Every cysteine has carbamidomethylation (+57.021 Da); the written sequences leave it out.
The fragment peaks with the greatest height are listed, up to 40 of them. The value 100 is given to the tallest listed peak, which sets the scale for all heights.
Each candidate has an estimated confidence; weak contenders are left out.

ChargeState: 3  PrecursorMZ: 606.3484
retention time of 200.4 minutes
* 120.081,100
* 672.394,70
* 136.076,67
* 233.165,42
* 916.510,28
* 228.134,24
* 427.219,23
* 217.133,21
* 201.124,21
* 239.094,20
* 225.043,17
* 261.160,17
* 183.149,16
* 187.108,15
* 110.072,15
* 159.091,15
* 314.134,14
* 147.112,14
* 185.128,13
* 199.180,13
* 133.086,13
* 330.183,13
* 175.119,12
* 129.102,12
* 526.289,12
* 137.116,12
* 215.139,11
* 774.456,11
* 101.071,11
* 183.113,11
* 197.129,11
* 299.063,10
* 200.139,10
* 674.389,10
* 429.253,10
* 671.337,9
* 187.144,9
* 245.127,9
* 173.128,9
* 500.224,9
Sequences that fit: {"FLSVVQLNPFPSELVK": "90%"}
Modified residues: none
Elemental formula: C87H137N19O23
Precursor neutral mass: 1816.023 Da
Order not fixed by the main ion series: F1-L2, S3-Q6, L7-N8, P9-F10, P11-V15
Annotated peaks:
* 120.081,100 (imm F)
* 672.394,70 (y6+)
* 136.076,67 (unknown)
* 233.165,42 (a2+)
* 916.510,28 (y8+)
* 228.134,24 (unknown)
* 427.219,23 (int. PSEL)
* 217.133,21 (unknown)
* 201.124,21 (unknown)
* 239.094,20 (unknown)
* 225.043,17 (unknown)
* 261.160,17 (b2+)
* 183.149,16 (unknown)
* 187.108,15 (unknown)
* 110.072,15 (unknown)
* 159.091,15 (unknown)
* 314.134,14 (int. PSE)
* 147.112,14 (y1+)
* 185.128,13 (unknown)
* 199.180,13 (unknown)
* 133.086,13 (unknown)
* 330.183,13 (b3-H2O+)
* 175.119,12 (unknown)
* 129.102,12 (y1-H2O+)
* 526.289,12 (int. PSELV)
* 137.116,12 (unknown)
* 215.139,11 (unknown)
* 774.456,11 (unknown)
* 101.071,11 (imm Q)
* 183.113,11 (unknown)
* 197.129,11 (unknown)
* 299.063,10 (unknown)
* 200.139,10 (unknown)
* 674.389,10 (b6+)
* 429.253,10 (b4-H2O+)
* 671.337,9 (int. PFPSEL)
* 187.144,9 (unknown)
* 245.127,9 (unknown)
* 173.128,9 (unknown)
* 500.224,9 (unknown)

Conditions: Sample organism: Homo sapiens. Conditions of this sample: material: breast tumour tissue (FFPE) spiked with super-SILAC mix. Protease used: trypsin. Fragmented by HCD.